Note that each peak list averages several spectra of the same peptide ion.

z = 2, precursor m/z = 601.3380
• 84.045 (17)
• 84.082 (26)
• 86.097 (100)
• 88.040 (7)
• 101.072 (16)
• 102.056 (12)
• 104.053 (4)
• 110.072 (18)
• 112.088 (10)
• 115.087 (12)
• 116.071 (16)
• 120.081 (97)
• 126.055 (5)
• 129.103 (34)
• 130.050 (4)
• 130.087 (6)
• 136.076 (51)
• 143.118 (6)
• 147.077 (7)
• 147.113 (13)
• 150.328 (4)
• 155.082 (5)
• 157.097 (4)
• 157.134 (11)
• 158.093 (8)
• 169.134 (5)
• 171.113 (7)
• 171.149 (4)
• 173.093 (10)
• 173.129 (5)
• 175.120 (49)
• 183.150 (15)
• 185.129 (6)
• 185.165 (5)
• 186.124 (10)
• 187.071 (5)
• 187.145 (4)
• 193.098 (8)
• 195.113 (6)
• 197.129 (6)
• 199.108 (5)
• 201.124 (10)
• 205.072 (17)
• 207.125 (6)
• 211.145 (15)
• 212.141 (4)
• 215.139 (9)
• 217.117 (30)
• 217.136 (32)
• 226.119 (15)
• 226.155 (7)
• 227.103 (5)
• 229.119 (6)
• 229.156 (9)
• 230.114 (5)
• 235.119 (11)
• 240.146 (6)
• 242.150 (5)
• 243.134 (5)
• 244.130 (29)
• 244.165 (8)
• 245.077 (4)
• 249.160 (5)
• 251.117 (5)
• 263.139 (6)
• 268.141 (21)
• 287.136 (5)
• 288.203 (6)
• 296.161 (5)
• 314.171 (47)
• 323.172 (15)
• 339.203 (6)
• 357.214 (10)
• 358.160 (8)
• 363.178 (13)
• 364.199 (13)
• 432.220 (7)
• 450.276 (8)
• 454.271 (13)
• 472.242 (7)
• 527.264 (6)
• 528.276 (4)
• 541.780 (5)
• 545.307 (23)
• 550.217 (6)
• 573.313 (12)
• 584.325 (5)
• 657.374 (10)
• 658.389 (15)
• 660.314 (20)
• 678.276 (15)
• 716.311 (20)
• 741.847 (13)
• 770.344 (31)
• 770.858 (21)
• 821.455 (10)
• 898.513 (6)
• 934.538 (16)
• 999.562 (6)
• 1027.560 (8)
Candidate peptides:
* Q[Gln->pyro-Glu]RLYILQER, probability 99%
Backbone bonds with an ion: 7 of 8 | Protein match: tRNA-2-methylthio-N(6)-dimethylallyladenosine synthase (miaB, P0AEI1) | Organism: Escherichia coli | Order not fixed by the main ion series: Q1-R2
Marked peaks: 84.045 (a1) | 86.097 (immonium L/I) | 101.072 (immonium Q) | 102.056 (immonium E) | 112.088 (immonium R-NH3) | 136.076 (immonium Y) | 158.093 (y1-NH3) | 175.120 (y1) | 240.146 (a2) | 251.117 (b2-NH3) | 268.141 (b2) | 287.136 (y2-NH3) | 364.199 (b3-NH3) | 432.220 (y3) | 527.264 (b4-NH3) | 528.276 (y4-NH3) | 545.307 (y4) | 657.374 (b5) | 658.389 (y5) | 821.455 (y6) | 898.513 (b7) | 934.538 (y7) | 999.562 (a8) | 1027.560 (b8)

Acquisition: Organism: Escherichia coli. Fragmentation was carried out by HCD.